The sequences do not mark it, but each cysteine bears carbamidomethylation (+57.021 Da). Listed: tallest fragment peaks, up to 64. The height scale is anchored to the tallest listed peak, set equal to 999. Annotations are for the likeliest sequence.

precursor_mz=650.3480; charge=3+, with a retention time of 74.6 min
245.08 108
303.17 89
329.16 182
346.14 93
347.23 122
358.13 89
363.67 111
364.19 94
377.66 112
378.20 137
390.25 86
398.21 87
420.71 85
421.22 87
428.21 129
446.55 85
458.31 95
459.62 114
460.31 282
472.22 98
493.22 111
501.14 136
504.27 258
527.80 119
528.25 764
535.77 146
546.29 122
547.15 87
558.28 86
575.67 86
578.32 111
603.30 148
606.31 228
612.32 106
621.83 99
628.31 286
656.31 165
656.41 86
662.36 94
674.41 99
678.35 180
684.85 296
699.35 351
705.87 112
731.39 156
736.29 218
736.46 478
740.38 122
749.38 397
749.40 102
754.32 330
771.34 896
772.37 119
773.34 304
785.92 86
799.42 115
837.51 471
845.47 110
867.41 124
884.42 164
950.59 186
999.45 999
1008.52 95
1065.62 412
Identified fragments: 347.23 y3; 358.13 internal-NQD; 377.66 b6-NH3^2; 378.20 internal-ITY; 460.31 y4; 528.25 b4; 628.31 a5; 656.31 b5; 736.46 y6; 754.32 b6-NH3; 771.34 b6; 837.51 y7; 867.41 b7-NH3; 884.42 b7; 950.59 y8; 999.45 b8; 1065.62 y9
Hits: {"RQENQDIDITYLILSK": "confident"}
Modified residues: none; Share of listed intensity explained: 48%; Bond coverage: 9 of 15; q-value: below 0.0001; Protein: Complement C3-like (LOC116042833, A0A8C9X1I5); Measured neutral mass: 1948.022 Da

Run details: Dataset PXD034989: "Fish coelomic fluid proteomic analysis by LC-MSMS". Proteolytic enzyme: trypsin. MS/MS acquired on timsTOF Pro.